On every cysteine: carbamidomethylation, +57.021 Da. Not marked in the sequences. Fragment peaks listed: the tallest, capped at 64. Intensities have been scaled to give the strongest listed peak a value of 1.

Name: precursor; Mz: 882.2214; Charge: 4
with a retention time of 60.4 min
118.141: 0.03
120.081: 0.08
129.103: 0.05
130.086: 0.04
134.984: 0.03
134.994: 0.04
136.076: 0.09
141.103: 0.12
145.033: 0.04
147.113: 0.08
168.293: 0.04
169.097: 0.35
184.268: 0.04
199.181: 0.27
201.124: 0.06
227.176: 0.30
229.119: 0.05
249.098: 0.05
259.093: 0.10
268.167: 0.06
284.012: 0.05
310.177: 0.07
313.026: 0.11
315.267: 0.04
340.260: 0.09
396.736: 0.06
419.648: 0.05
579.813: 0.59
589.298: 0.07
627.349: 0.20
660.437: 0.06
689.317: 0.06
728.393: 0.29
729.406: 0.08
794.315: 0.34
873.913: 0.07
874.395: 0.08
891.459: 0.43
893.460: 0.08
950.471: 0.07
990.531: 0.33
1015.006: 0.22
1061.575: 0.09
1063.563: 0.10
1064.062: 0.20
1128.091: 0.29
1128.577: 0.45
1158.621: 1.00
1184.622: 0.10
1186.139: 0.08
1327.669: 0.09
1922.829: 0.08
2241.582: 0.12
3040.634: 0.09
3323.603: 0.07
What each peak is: y1 +K (147.113) | y2 +Y (310.177) | y5 +GLF (627.349) | y6 +T (728.393) | y7 +Y (891.459) | y8 +V (990.531) | y9 +A (1061.575) | y10 +P (1158.621) | y10²⁺ (579.813) | b2 +LL (227.176) | b3 +L (340.260) | b11 (1327.669) | b18²⁺ (1063.563) | b19²⁺ +E (1128.091) | b20²⁺ +L (1184.622) | y1-H2O (129.103) | y1-NH3 (130.086) | a2 (199.181) | internal PA-CO (141.103) | internal PA (169.097) | internal TV (201.124) | internal ID (229.119) | internal EE (259.093) | internal PAV (268.167) | internal PAVYTG (589.298) | immonium F (120.081) | immonium Y (136.076) | b18²⁺ 13C (1064.062)
Possible peptides:
#1 LLLYGYREGFDKIDLTVEELPAVYTGLFYK (prob. 90%)
Molecular formula: C169H253N35O47 | Calculated mass: 3524.8483 Da | Precursor mass error: +2.3 ppm | Matched intensity: 69% | Cleavages seen: 13 of 29 | Species: Homo sapiens | Measured neutral mass: 3524.856 Da

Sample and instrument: The material is from Homo sapiens. Enzyme: trypsin. The technique used to fragment the peptides was HCD.